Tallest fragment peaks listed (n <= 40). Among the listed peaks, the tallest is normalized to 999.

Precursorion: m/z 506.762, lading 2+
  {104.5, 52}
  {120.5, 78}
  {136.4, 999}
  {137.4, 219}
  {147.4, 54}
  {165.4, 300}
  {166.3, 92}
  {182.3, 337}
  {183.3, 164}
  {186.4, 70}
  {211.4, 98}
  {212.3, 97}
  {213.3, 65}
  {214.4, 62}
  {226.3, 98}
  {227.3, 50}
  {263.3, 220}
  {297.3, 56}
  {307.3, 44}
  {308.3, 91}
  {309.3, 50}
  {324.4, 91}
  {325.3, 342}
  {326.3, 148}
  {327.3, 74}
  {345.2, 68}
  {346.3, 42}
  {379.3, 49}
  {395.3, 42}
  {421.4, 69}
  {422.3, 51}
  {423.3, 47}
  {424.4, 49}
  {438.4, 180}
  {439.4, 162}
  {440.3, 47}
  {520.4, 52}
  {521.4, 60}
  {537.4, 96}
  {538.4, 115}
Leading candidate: NPIIVMYY - very strong, 99%
Mods: none
Calculated mass: 1011.5099 Da
From protein: Hexamerin 110 (Hex110, A0A7M6UMR7)
Position in protein: 70-77
Species: Apis mellifera
Fragment matches:
  {104.5, 52} (unassigned)
  {120.5, 78} (unassigned)
  {136.4, 999} (imm. Y)
  {137.4, 219} (unassigned)
  {147.4, 54} (unassigned)
  {165.4, 300} (unassigned)
  {166.3, 92} (unassigned)
  {182.3, 337} (y1)
  {183.3, 164} (unassigned)
  {186.4, 70} (unassigned)
  {211.4, 98} (unassigned)
  {212.3, 97} (unassigned)
  {213.3, 65} (unassigned)
  {214.4, 62} (unassigned)
  {226.3, 98} (unassigned)
  {227.3, 50} (unassigned)
  {263.3, 220} (unassigned)
  {297.3, 56} (a3)
  {307.3, 44} (b3-H2O)
  {308.3, 91} (b3-NH3)
  {309.3, 50} (unassigned)
  {324.4, 91} (unassigned)
  {325.3, 342} (b3)
  {326.3, 148} (unassigned)
  {327.3, 74} (unassigned)
  {345.2, 68} (y2)
  {346.3, 42} (unassigned)
  {379.3, 49} (unassigned)
  {395.3, 42} (unassigned)
  {421.4, 69} (b4-NH3)
  {422.3, 51} (unassigned)
  {423.3, 47} (unassigned)
  {424.4, 49} (unassigned)
  {438.4, 180} (b4)
  {439.4, 162} (unassigned)
  {440.3, 47} (unassigned)
  {520.4, 52} (b5-NH3)
  {521.4, 60} (unassigned)
  {537.4, 96} (b5)
  {538.4, 115} (unassigned)

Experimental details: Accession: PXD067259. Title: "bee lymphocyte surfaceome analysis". Species sampled: Apis mellifera. The sample: material: hemocytes; extract: cell-surface tryptic shaving peptides. Proteolytic enzyme: trypsin. MS instrument: Orbitrap Exploris 240 | fragmentation: HCD. Fragments were measured at unit resolution, so match them within 0.5 m/z.